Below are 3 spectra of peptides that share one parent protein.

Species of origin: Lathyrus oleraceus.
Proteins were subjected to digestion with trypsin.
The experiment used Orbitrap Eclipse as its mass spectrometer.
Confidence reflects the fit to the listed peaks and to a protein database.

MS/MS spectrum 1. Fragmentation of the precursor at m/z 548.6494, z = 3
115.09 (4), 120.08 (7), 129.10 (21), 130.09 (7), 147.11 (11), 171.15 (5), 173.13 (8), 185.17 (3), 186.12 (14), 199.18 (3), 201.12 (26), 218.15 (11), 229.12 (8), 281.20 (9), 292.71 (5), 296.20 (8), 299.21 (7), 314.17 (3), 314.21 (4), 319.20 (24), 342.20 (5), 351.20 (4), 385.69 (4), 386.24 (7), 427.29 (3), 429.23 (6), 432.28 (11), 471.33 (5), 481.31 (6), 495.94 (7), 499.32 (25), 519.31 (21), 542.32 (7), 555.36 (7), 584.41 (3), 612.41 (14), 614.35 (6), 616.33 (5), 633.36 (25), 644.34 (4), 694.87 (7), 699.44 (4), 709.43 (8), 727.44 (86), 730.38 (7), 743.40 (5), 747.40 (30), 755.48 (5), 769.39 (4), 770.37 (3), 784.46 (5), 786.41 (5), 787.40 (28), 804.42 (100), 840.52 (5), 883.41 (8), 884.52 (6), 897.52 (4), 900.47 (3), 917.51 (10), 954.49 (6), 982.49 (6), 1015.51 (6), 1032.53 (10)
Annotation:
y1 +K	147.11
y2 +A	218.15
y3 +T	319.20
y4 +L	432.28
y5 +S	519.31
y6 +N	633.36
y7 +N	747.40
y8 +G	804.42
y9 +I	917.51
y10 +D	1032.53
b2 +GK	186.12
b3 +L	299.21
b4 +S	386.24
b5 +L	499.32
b6 +L	612.41
b7 +D	727.44
b8 +I	840.52
y1-18	129.10
y1-17	130.09
y2-17	201.12
y6-17	616.33
y7-17	730.38
y8-18	786.41
y8-17	787.40
y9-17	900.47
y10-17	1015.51
b3-18	281.20
b5-18	481.31
b7-18	709.43
a5	471.33
a6	584.41
a7	699.44
internal LD	229.12
internal LSL-18	296.20
internal LSL	314.21
internal LLD	342.20
internal LSLL	427.29
internal SLLD	429.23
Best candidate: GKLSLLDIGNNSLTAK
Assignment confidence: confident

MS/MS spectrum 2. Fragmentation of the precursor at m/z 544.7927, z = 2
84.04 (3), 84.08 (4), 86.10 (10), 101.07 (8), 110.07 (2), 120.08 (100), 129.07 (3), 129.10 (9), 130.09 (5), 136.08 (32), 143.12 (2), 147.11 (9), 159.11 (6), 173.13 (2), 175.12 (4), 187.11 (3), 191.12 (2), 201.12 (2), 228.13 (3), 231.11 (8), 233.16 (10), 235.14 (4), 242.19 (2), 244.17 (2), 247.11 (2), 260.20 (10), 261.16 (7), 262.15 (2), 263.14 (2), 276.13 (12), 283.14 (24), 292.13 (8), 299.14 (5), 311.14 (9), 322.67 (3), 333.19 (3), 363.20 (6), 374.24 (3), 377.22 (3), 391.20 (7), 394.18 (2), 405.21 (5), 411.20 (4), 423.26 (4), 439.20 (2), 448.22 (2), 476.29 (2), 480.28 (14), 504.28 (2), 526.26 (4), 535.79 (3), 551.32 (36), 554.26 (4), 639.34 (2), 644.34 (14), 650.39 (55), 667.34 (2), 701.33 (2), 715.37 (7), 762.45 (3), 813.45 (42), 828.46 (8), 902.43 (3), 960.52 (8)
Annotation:
y1 +K	147.11
y2 +I	260.20
y3 +Y	423.26
y4 +G	480.28
y5 +A	551.32
y6 +V	650.39
y7 +Y	813.45
y8 +F	960.52
b2 +GA	129.07
b3 +F	276.13
b4 +Y	439.20
y1-18	129.10
y1-17	130.09
y2-18	242.19
a2	101.07
a4	411.20
precursor-18^2+	535.79
internal VAG	228.13
internal YV-28	235.14
internal YV	263.14
internal FY-28	283.14
internal AGY	292.13
internal FY	311.14
internal YVAG	391.20
internal AGYI	405.21
imm. K-17	84.08
imm. L/I	86.10
imm. F	120.08
imm. Y	136.08
Best candidate: GAFYVAGYIK
Assignment confidence: confident

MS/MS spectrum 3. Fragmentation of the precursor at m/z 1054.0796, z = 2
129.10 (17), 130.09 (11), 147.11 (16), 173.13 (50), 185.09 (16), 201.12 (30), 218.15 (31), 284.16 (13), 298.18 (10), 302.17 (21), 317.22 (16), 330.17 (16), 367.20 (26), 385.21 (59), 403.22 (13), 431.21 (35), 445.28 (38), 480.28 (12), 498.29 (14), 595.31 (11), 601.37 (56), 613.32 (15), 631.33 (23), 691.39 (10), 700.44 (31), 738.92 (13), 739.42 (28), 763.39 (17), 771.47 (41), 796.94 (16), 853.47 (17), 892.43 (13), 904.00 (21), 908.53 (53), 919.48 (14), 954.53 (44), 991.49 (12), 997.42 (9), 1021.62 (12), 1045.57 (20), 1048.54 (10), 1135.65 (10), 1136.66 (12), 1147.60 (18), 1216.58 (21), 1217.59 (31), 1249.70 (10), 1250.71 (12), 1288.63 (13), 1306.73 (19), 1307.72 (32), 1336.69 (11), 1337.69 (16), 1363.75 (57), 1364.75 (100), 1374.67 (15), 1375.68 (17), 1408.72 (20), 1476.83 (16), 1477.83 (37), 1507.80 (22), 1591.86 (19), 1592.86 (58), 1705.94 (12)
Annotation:
y1 +K	147.11
y2 +A	218.15
y3 +V	317.22
y5 +GA	445.28
y7 +GV	601.37
y8 +V	700.44
y9 +A	771.47
y10 +H	908.53
y11 +I	1021.62
y12 +N	1135.65
y13 +N	1249.70
y14 +G	1306.73
y15 +G	1363.75
y16 +L	1476.83
y16^2+	738.92
y17 +D	1591.86
b2 +SI	201.12
b3 +T	302.17
b4 +T	403.22
b6 +LD	631.33
b13	1336.69
y1-18	129.10
y1-17	130.09
b3-18	284.16
b4-18	385.21
b5-18	498.29
b6-18	613.32
a2	173.13
precursor-17^2+	1045.57
internal TLD	330.17
internal TTLD	431.21
y12 iso1	1136.66
y13 iso1	1250.71
b13 iso1	1337.69
Best candidate: SITTLDLGGNNIHAVGVGAVAK
Assignment confidence: confident

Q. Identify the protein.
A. Protein NLRC3 (KIW84_023345, A0A9D4YDX6, Pisum sativum).

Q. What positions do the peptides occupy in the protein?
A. GKLSLLDIGNNSLTAK (371-386), GAFYVAGYIK (387-396), SITTLDLGGNNIHAVGVGAVAK (428-449).

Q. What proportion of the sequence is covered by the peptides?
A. Covered: 48 of 609 residues = 8%.